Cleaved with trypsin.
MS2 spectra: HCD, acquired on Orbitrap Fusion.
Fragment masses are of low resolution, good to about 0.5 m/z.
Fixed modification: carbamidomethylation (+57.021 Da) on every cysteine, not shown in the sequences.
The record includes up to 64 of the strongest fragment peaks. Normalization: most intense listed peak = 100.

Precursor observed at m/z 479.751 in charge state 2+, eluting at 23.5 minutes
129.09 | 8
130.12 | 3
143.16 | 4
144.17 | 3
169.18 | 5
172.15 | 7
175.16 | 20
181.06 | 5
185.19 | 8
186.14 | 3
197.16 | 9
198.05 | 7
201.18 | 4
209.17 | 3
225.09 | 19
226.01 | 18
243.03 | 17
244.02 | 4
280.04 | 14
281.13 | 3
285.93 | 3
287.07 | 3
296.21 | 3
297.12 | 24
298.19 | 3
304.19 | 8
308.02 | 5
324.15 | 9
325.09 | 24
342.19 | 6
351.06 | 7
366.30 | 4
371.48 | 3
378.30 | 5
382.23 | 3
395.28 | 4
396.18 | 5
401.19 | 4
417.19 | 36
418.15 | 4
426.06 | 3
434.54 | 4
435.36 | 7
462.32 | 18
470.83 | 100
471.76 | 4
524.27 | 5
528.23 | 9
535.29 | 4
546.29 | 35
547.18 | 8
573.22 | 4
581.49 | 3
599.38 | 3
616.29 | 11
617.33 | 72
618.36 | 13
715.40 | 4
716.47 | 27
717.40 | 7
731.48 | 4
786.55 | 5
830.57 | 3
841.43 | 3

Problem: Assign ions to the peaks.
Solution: 175.16 [y1 +R]; 304.19 [y2 +E]; 417.19 [y3 +L]; 546.29 [y4 +E]; 617.33 [y5 +A]; 716.47 [y6 +V]; 243.03 [b2 +QN]; 342.19 [b3 +V]; 528.23 [y4-H2O]; 599.38 [y5-H2O]; 225.09 [b2-H2O]; 324.15 [b3-H2O]; 325.09 [b3-NH3]; 395.28 [b4-H2O]; 396.18 [b4-NH3]; 524.27 [b5-H2O]; 470.83 [p-H2O^2+]; 418.15 [y3 isotope]; 547.18 [y4 isotope]; 618.36 [y5 isotope]; 717.40 [y6 isotope]

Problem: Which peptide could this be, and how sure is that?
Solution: QNVAELER
P(correct): 99%

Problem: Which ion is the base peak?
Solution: Assignment for m/z 470.83: p-H2O^2+, i.e. the whole peptide after loss of water.

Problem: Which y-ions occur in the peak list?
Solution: y1, y2, y3, y4, y5 and y6.

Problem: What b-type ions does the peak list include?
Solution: b2 and b3.